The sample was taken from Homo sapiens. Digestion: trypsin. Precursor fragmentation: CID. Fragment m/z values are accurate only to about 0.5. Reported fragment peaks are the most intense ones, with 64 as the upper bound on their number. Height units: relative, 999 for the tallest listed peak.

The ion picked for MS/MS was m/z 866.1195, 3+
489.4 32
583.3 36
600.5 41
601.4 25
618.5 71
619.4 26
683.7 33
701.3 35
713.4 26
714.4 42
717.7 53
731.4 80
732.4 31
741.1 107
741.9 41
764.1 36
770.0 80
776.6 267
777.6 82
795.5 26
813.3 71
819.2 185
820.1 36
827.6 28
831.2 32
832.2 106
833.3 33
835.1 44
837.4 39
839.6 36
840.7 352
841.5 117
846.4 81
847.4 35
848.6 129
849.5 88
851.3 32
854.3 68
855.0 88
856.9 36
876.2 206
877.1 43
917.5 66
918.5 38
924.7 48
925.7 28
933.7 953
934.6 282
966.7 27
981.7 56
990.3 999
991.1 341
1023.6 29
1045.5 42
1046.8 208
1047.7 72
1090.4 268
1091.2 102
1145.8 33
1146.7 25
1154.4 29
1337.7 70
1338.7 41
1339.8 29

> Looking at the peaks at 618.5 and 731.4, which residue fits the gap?
The residue mass of leucine or isoleucine (L/I) is 113.1, which matches the gap of 112.9.

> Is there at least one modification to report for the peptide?
Yes, namely a TMT 6/10/11-plex tag on K22.

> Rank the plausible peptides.
AAFQSLLDAQADEAVLDHPDLK[TMT6plex]
How sure: firm, 99%

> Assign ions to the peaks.
y2 489.4, b6 618.5, b6 isotope 619.4, y4 701.3, b7-H2O 713.4, b7-NH3 714.4, b7 731.4, b7 isotope 732.4, y11 2+ 741.1, y19 3+ 770.0, y12 2+ 776.6, y20 3+ 819.2, y13 2+ 840.7, b8 846.4, b8 isotope 847.4, y14 2+ 876.2, b9 917.5, b9 isotope 918.5, y15 2+ 933.7, y16 2+ 990.3, b10 1045.5, y17 2+ 1046.8, y18 2+ 1090.4

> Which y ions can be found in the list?
y2, y4, y11, y12, y13, y14, y15, y16, y17, y18, y19 and y20.